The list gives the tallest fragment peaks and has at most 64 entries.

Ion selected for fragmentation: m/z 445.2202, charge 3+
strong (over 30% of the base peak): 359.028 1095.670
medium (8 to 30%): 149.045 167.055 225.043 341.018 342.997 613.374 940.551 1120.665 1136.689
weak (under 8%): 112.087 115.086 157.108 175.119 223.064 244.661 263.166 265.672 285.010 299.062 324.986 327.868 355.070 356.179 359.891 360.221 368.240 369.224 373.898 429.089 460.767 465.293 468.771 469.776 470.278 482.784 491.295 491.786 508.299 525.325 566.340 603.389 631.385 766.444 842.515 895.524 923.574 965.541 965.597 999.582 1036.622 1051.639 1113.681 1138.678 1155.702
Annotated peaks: {"y1 +R": 175.12, "y4 +PPR": 525.33, "y4++": 263.17, "y1-H2O": 157.11, "y4-NH3": 508.30, "b2-H3PO4++": 265.67, "b3-H3PO4++": 356.18, "immonium R-NH3": 112.09}
Candidate: [TMTpro]-S[Phospho]RT[Phospho]PPRR (0.90)
Mods: a TMTpro tag on the N-terminus, phosphorylation on S1 and phosphorylation on T3 | Chemical formula: C43[13C]7H91N17[15N]2O19P2 | Calculated mass: 1332.6389 Da | Mass error: -0.1 ppm | Stretches of unproven order: S1-T3, P4-R6

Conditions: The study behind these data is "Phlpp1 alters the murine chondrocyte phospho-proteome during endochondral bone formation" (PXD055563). Species: Mus musculus. Recorded for this sample: material: chondrocytes; extract: phosphopeptide enriched (Fe-NTA); fraction: 03. Proteins were subjected to digestion with trypsin. The instrument was Orbitrap Fusion Lumos.